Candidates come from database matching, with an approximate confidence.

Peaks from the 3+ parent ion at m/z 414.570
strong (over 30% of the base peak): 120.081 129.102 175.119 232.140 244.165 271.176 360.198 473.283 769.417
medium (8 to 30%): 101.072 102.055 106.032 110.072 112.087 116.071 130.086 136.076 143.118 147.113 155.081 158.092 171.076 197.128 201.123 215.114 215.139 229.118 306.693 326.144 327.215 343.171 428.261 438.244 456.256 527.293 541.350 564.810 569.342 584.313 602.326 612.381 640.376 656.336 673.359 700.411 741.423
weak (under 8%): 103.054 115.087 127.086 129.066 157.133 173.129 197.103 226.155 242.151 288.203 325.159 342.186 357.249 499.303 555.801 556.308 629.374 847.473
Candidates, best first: {"LGRELAELQGR": "99%"}
Modified residues: none | Formula: C52H92N18O17 | Theoretical neutral mass: 1240.6888 Da | Protein match: Rootletin (CROCC, Q5TZA2) | Protein positions: 1299-1309 | Organism: Homo sapiens
Peak assignments:
  101.072 Imm-Q
  102.055 Imm-E
  112.087 Imm-R-NH3
  143.118 a2
  158.092 y1-NH3
  175.119 y1
  215.114 y2-NH3
  232.140 y2
  242.151 internal-LQ
  327.215 b3
  342.186 y3-H2O
  343.171 y3-NH3
  360.198 y3
  428.261 a4
  438.244 b4-H2O
  456.256 b4
  473.283 y4
  527.293 y9-H2O²⁺
  555.801 y10-H2O²⁺
  556.308 y10-H2O²⁺ isotope
  564.810 y10²⁺
  569.342 b5
  584.313 y5-H2O
  602.326 y5
  612.381 a6
  640.376 b6
  656.336 y6-NH3
  673.359 y6
  741.423 a7
  769.417 b7

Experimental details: Organism: Homo sapiens. The sample: material: peripheral blood mononuclear cells; treatment: inflammatory stimulation; extract: nuclear proteins; method: Q Exactive LC-MS/MS. The proteins underwent trypsin digestion. The experiment used HCD for fragmentation.